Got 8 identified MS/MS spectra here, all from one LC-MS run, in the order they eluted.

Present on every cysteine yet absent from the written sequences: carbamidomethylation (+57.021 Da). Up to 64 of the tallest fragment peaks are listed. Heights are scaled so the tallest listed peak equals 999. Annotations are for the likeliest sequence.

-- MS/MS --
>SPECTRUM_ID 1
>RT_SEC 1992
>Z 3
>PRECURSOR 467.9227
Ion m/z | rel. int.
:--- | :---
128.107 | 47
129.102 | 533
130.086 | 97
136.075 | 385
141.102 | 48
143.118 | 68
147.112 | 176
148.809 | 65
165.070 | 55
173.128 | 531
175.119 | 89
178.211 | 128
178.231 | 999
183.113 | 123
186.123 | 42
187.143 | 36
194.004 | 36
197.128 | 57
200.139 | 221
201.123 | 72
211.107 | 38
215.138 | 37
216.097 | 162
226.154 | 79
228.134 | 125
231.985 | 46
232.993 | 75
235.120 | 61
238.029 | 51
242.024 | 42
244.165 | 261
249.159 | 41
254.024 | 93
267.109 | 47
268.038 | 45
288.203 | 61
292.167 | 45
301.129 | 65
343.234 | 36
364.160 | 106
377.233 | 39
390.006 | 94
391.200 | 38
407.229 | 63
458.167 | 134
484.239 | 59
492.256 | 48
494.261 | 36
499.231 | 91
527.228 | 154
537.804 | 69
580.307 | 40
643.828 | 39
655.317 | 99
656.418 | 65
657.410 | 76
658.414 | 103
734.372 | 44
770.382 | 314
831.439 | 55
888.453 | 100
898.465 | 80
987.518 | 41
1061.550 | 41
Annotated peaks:
ion	m/z
y1	147.112
y2	244.165
y3	407.229
y6	770.382
y8	1061.550
b2	228.134
y1-H2O	129.102
y1-NH3	130.086
y2-H2O	226.154
y5-H2O	655.317
b2-NH3	211.107
a2	200.139
int. PEH	364.160
int. NLY	391.200
int. KPEH	492.256
int. PEHY	527.228
imm(Y)	136.075
What it could be:
1. INLYKPEHYPK | 0.99
Formula: C67H100N16O17; Monoisotopic mass: 1400.7452 Da; Bonds covered: 6 of 10; Residues whose order the peaks leave open: I1-N2, Y4-K5, P6-H8

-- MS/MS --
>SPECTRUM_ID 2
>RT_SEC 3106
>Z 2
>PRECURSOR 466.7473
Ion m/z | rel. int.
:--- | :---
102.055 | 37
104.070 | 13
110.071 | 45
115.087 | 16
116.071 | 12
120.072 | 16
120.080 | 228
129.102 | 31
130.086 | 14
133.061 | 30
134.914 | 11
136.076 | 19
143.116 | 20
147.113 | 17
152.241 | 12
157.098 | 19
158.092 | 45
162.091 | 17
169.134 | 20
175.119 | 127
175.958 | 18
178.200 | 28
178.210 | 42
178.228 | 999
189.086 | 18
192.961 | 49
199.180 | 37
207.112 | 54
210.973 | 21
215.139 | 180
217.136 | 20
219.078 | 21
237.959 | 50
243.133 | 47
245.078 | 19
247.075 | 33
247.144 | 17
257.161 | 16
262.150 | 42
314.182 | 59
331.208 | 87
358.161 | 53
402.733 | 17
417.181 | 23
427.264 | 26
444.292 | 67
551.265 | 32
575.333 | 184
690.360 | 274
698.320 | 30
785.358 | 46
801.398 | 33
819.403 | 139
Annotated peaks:
ion	m/z
y1	175.119
y3	331.208
y4	444.292
y5	575.333
y6	690.360
y7	819.403
b2	243.133
b3	358.161
y1-NH3	158.092
y2-NH3	257.161
y3-NH3	314.182
y4-NH3	427.264
y7-H2O	801.398
a2	215.139
int. DMIG	417.181
imm(E)	102.055
What it could be:
1. LEDMIGVR | 0.99
Formula: C39H69N11O13S; Monoisotopic mass: 931.4797 Da; Bonds covered: 6 of 7; Residues whose order the peaks leave open: G6-V7

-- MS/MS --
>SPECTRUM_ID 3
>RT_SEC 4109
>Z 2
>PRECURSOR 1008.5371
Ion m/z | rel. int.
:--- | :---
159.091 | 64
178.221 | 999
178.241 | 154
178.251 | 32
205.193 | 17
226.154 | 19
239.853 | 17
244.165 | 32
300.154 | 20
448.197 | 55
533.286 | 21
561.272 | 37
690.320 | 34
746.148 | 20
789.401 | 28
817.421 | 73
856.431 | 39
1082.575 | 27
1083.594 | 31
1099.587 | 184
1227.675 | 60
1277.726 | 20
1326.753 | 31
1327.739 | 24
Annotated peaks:
ion	m/z
y2	244.165
y7	817.421
y10	1099.587
y11	1227.675
y12	1326.753
b4	448.197
b5	561.272
b6	690.320
b7	789.401
y2-H2O	226.154
y10-NH3	1082.575
a5	533.286
int. GLE	300.154
imm(W)	159.091
What it could be:
1. GFWGLEVKPGKPQAYNPK | 0.90
Formula: C96H142N24O24; Monoisotopic mass: 2015.0629 Da; Bonds covered: 7 of 17; Residues whose order the peaks leave open: G1-G4, P9-K11, P12-N16, P17-K18

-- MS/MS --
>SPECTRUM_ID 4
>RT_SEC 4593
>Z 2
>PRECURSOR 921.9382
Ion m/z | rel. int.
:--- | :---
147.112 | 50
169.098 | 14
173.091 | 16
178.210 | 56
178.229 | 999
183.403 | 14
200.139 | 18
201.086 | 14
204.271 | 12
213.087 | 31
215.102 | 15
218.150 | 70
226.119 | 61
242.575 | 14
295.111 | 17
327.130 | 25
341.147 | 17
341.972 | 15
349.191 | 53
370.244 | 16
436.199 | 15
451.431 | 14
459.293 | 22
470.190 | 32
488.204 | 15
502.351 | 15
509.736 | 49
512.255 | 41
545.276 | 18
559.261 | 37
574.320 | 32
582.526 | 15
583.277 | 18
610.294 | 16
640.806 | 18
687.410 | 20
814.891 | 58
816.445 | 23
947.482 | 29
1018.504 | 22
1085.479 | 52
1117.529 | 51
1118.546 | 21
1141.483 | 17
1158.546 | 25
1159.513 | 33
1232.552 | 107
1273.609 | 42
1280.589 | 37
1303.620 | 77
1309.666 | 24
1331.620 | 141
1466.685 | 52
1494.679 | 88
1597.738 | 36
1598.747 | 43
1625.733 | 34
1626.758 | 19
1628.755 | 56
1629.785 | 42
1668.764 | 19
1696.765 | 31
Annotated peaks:
ion	m/z
y1	147.112
y2	218.150
y3	349.191
y4	512.255
y9	1158.546
y15	1628.755
y15^2+	814.891
b2	215.102
b11	1085.479
b12	1232.552
b13	1331.620
b14	1494.679
b15	1625.733
b16	1696.765
y2-H2O	200.139
a13	1303.620
a14	1466.685
a15	1597.738
a16	1668.764
int. PGA	226.119
a15 iso1	1598.747
What it could be:
1. (+42.01)-ATPGASSARDEFVYMAK | 0.99
Formula: C80H123N21O27S; Monoisotopic mass: 1841.8618 Da; Bonds covered: 8 of 16; Residues whose order the peaks leave open: A1-T2, P3-A8, R9-E11
Apparently also in the isolation window: ETQELAKDEDMAEPDNMEIDAQIK [z=3] - y4 459.293, y5 574.320, y7 816.445, y8 947.482, b10 1159.513, y11 1273.609

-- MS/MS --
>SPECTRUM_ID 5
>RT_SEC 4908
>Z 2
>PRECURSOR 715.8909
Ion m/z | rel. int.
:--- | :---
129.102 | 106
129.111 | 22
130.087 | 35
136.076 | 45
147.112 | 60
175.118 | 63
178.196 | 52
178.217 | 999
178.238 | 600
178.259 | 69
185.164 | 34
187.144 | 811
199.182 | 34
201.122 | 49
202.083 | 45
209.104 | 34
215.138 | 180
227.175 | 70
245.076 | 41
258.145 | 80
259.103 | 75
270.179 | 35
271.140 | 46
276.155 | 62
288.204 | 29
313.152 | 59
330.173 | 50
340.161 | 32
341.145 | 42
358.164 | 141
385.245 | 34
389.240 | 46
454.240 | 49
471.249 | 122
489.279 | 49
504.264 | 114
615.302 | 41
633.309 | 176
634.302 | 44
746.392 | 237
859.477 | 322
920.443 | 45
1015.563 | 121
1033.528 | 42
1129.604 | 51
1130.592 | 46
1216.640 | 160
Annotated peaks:
ion	m/z
y1	147.112
y2	276.155
y3	389.240
y4	504.264
y5	633.309
y6	746.392
y7	859.477
y9	1015.563
y10	1129.604
y11	1216.640
b2	215.138
y1-H2O	129.102
y1-NH3	130.087
y2-H2O	258.145
y5-H2O	615.302
a2	187.144
int. II-CO	199.182
int. LS	201.122
int. SN	202.083
int. II	227.175
int. ED	245.076
int. SNG	259.103
int. GVI	270.179
int. NGV	271.140
What it could be:
1. TLSNGVIIEDIEK | 0.99
Formula: C62H107N15O23; Monoisotopic mass: 1429.7664 Da; Bonds covered: 10 of 12; Residues whose order the peaks leave open: T1-L2, G5-V6

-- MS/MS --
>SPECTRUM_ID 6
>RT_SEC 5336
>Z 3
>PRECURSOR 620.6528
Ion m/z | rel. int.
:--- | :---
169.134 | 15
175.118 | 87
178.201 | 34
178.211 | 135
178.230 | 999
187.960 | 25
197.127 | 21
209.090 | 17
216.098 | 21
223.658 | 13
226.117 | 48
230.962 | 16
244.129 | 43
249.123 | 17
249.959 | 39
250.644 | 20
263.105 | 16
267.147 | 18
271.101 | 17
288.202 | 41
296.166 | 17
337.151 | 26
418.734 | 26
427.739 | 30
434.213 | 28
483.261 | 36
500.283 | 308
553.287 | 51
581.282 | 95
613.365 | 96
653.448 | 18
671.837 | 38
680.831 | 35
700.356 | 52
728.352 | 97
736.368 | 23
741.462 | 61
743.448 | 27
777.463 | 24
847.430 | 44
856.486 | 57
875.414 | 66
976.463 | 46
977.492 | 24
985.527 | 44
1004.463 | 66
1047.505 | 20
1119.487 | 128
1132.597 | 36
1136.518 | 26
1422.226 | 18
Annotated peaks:
ion	m/z
y1	175.118
y4	500.283
y4^2+	250.644
y5	613.365
y6	741.462
y7	856.486
y8	985.527
y9	1132.597
b3	434.213
b4	581.282
b5	728.352
b6	875.414
b7	1004.463
b8	1119.487
b10^2+	680.831
y4-NH3	483.261
b10-H2O^2+	671.837
a4	553.287
a5	700.356
a7	976.463
What it could be:
1. RYNFFFEDKLPVER | 0.99
Formula: C88H126N22O23; Monoisotopic mass: 1858.9366 Da; Bonds covered: 9 of 13; Residues whose order the peaks leave open: R1-N3, P11-E13

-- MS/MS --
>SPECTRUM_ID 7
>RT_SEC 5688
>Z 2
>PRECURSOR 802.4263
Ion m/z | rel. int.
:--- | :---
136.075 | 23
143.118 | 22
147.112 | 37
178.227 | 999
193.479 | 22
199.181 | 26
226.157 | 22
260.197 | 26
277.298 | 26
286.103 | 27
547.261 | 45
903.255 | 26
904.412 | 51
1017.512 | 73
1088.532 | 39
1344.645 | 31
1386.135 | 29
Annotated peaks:
ion	m/z
y1	147.112
y2	260.197
b5	547.261
b8	904.412
b10	1088.532
b12	1344.645
What it could be:
1. (-17.03)-QQGIHIDEIAQQLK | 0.90
Formula: C70H114N20O23; Monoisotopic mass: 1602.8366 Da; Bonds covered: 5 of 13; Protein: Replication protein A 32 kDa subunit A (RPA2A, Q9ZQ19); Protein positions: 233-246; Residues whose order the peaks leave open: Q1-H5, I6-E8, I9-A10

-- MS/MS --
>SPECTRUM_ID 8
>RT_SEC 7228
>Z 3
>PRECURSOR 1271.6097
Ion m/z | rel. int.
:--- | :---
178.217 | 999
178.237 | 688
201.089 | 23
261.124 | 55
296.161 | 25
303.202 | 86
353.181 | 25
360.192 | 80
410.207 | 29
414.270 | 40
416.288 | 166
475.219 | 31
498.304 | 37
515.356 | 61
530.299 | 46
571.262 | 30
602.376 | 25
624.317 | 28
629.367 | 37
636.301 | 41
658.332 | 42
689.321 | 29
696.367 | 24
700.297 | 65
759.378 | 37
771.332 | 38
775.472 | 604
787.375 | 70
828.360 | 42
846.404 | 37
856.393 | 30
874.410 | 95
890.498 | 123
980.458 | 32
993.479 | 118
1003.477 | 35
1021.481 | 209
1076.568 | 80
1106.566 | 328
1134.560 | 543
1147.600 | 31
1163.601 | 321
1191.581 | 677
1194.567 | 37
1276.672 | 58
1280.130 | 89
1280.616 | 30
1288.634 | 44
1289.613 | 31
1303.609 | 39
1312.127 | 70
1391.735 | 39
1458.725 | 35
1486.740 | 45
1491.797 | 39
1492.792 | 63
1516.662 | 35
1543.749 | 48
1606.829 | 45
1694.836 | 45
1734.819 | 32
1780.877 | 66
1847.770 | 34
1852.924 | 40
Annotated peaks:
ion	m/z
y3	303.202
y4	416.288
y5	515.356
y7	775.472
y8	890.498
y9	1076.568
y10	1163.601
y13	1491.797
y14	1606.829
y16	1780.877
b4	498.304
b5	658.332
b6	787.375
b7	874.410
b8	1021.481
b9	1134.560
b10	1191.581
b11	1288.634
b13	1486.740
b14	1543.749
b7-H2O	856.393
b8-H2O	1003.477
b11-NH3^2+	636.301
a6	759.378
a8	993.479
a9	1106.566
int. AE	201.089
int. PY	261.124
int. PPT	296.161
int. GPPT	353.181
int. PYV	360.192
int. DPYV	475.219
int. PYVLG	530.299
int. PYVLGV	629.367
y13 iso1	1492.792
What it could be:
1. LREVCESFLGPPTGM(+15.99)AEAASSDTNLSWDPYVLGVK | 0.99
Formula: C167H258N42O56S2; Monoisotopic mass: 3811.8073 Da; Bonds covered: 20 of 34; Residues whose order the peaks leave open: L1-V4, P12-T13, M15-A19, T23-L25, P29-Y30, G33-K35

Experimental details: The sample was prepared from Arabidopsis thaliana. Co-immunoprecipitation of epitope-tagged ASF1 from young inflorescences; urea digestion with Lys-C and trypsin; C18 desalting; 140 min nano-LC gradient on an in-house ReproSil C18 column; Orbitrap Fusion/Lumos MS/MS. Conditions of this sample: strain: Col-0; method: IP-MS, 140 min gradient, Orbitrap. The protein sample was treated with trypsin for digestion. Ion dissociation was performed by HCD.